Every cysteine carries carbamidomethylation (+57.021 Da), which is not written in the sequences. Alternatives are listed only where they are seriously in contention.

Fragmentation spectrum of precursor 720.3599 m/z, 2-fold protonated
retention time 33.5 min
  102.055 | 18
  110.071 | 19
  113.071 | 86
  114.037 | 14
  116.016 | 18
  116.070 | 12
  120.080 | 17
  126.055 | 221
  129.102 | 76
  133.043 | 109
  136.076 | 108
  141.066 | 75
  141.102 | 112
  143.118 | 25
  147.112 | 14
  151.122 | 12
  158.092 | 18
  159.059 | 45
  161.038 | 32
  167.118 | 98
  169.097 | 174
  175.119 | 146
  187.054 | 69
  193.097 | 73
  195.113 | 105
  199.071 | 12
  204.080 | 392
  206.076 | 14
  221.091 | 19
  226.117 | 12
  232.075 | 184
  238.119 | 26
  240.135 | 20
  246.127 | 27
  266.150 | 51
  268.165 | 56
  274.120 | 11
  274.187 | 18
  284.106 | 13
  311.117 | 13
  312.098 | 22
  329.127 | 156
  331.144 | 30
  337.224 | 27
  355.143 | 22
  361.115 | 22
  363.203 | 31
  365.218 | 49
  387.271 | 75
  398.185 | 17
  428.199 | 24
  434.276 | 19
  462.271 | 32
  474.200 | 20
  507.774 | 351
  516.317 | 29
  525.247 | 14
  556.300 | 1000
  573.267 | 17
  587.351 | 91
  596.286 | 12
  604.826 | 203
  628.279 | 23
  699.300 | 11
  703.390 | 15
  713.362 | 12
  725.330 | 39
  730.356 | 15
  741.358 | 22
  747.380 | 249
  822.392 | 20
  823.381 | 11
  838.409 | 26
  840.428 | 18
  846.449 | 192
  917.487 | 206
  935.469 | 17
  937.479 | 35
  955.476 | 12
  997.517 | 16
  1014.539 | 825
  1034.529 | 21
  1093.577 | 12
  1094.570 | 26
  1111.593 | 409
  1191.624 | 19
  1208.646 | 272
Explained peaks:
y10^2	556.300
y9	1014.539
y10	1111.593
a2	204.080
y9^2	507.774
y11	1208.646
y6	747.380
y8	917.487
y11^2	604.826
y7	846.449
b2	232.075
internal AP	169.097
b3	329.127
y1	175.119
internal AP-CO	141.102
a1	133.043
internal PP	195.113
internal PP-CO	167.118
y5	587.351
y3	387.271
internal PAV	268.165
internal APP	266.150
internal PPAV	365.218
internal PPPAV	462.271
internal APPP	363.203
internal AVC	331.144
y4	516.317
y10-NH3	1094.570
internal PAVC	428.199
internal PAVCAE	628.279
internal CAE	361.115
internal CAEL	474.200
y11-NH3	1191.624
y2	274.187
immonium E	102.055
y1-NH3	158.092
y9-NH3	997.517
y6-NH3	730.356
internal PPAVC	525.247
b3-H2O	311.117
internal PPAVCA	596.286
y10-H2O	1093.577
Proposed sequence: CAPPPAVCAELVR
Match confidence: 0.99
Alternative assignments: none close
Chemical formula: C61H102N18O18S2
Precursor error: -0.6 ppm
Cleavages seen: 11 of 12
Taxon: Homo sapiens
Order taken from the database: C1-A2

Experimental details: organism=Homo sapiens. Tandem mass spectra were obtained by HCD.